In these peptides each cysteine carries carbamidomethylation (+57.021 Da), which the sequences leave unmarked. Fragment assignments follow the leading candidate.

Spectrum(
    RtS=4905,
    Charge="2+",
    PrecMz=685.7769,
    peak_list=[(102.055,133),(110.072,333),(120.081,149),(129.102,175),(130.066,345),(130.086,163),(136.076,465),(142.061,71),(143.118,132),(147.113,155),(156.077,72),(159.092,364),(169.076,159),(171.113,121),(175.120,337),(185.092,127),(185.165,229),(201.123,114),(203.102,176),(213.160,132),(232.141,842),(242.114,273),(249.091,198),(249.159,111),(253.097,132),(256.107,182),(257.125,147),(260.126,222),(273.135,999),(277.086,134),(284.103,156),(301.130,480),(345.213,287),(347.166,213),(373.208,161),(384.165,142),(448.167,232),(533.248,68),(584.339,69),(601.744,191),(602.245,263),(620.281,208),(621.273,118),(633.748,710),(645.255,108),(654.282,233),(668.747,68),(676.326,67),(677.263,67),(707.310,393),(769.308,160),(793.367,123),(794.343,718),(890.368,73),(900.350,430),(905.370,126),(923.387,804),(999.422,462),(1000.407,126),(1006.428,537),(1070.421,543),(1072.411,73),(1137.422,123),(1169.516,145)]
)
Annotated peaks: 102.055: imm(E), 159.092: imm(W), 175.120: y1, 232.141: y2, 249.091: M[Oxidation]E-CO internal, 273.135: a2, 277.086: M[Oxidation]E internal, 284.103: b2-NH3, 301.130: b2, 347.166: y3, 384.165: b3-CH4SO, 448.167: b3, 533.248: y4, 620.281: y5, 677.263: parent-NH3^2+, 707.310: y6, 794.343: y7, 905.370: y8-H2O, 923.387: y8, 1006.428: y9-CH4SO, 1070.421: y9
Proposed peptide: NWM[Oxidation]ESSSWDGR
Chance of being right: 99%
Modified residues: oxidation on M3 | Neutral mass: 1369.539 Da | Stretches of unproven order: N1-W2

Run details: Taxon: Homo sapiens. Experimental condition: material: colorectal tissue, microdissected cells (FFPE); clinical group: normal mucosa. Ion dissociation was performed by HCD.